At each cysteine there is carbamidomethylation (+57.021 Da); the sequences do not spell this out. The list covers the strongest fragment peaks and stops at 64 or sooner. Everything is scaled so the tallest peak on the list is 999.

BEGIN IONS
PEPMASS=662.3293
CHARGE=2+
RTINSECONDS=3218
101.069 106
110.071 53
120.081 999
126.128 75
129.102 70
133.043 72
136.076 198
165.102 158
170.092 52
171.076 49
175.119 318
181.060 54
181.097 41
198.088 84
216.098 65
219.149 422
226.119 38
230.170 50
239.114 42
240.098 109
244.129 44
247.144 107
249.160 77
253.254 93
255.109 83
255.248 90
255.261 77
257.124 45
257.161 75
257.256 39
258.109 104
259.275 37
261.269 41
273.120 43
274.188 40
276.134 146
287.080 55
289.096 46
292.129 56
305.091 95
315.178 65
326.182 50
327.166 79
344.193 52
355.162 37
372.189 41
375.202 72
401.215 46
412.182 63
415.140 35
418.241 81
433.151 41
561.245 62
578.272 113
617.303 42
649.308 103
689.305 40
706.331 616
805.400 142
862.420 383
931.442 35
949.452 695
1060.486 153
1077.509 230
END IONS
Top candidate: VFQSGVGACGSVR
Assignment confidence: 99%
Mass error: +3.0 ppm
Cleavages seen: 10 of 12
Source protein: Uncharacterized protein (MGAL_10B009236, A0A8B6CCQ9)
Peak identities: 120.08 (immonium F), 133.04 (immonium C(cam)), 175.12 (y1), 198.09 (int QS-H2O), 216.10 (int QS), 219.15 (a2), 226.12 (int SGV-H2O), 244.13 (int SGV), 247.14 (b2), 255.11 (int QSG-H2O), 257.16 (y2-NH3), 273.12 (int QSG), 274.19 (y2), 276.13 (int FQ), 287.08 (int CGS-H2O), 289.10 (int GAC), 305.09 (int CGS), 344.19 (y3-NH3), 372.19 (int QSGV), 375.20 (b3), 401.22 (y4-NH3), 418.24 (y4), 561.25 (y5-NH3), 578.27 (y5), 649.31 (y6), 689.31 (y7-NH3), 706.33 (y7), 805.40 (y8), 862.42 (y9), 931.44 (y10-H2O), 949.45 (y10), 1060.49 (y11-NH3), 1077.51 (y11)

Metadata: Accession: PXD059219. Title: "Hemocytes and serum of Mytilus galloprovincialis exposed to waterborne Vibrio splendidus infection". The analysed material came from Mytilus galloprovincialis. The sample: run type: fraction series; material: hemocytes; tmt mix: 5 control and 5 Vibrio splendidus infected pools; fraction: high pH fraction 2. Proteins were digested with trypsin. Acquisition instrument: LTQ Orbitrap Elite.